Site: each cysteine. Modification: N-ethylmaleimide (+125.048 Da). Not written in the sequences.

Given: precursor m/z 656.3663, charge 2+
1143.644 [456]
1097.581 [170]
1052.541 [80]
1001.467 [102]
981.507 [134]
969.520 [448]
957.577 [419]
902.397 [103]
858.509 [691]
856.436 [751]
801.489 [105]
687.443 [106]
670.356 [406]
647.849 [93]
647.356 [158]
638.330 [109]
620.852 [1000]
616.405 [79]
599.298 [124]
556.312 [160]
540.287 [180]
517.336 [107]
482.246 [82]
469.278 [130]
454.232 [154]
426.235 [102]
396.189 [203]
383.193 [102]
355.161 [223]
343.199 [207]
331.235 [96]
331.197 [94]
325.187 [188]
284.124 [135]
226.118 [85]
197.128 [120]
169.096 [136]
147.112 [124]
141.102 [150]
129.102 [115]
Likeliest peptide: APGEVGNAVSVALK
Estimated confidence: almost certain, 99%
Modifications: none
Elemental formula: C57H98N16O19
Calculated monoisotopic mass: 1310.7194 Da
Matched intensity: 58%
Cleavages seen: 12 of 13
Precursor neutral mass: 1310.718 Da
Order not fixed by the main ion series: S10-V11
Explained peaks: y1-H2O+ 129.102, a2+ 141.102, y1+ 147.112, b2+ 169.096, b3+ 226.118, internal PGE 284.124, y3+ 331.235, b4+ 355.161, internal PGEV 383.193, a5+ 426.235, b5+ 454.232, y5+ 517.336, y6+ 616.405, y13++ 620.852, precursor-H2O++ 647.356, precursor-NH3++ 647.849, y7+ 687.443, y8+ 801.489, y9+ 858.509, y10+ 957.577, b11+ 981.507, b12+ 1052.541, y12+ 1143.644

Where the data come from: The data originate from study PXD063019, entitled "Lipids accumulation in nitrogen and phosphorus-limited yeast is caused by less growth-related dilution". Species in the dataset: Yarrowia lipolytica and Rhodotorula toruloides. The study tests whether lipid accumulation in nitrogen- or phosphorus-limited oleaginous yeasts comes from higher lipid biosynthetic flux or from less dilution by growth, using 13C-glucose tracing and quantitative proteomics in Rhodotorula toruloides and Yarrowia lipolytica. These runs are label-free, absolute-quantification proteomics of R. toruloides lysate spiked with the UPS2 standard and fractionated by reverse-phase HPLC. The sample: strain: IFO0880; material: cells; method: label-free data-dependent acquisition, Orbitrap Fusion Lumos. Proteins were subjected to digestion with trypsin. The fragments were produced by HCD.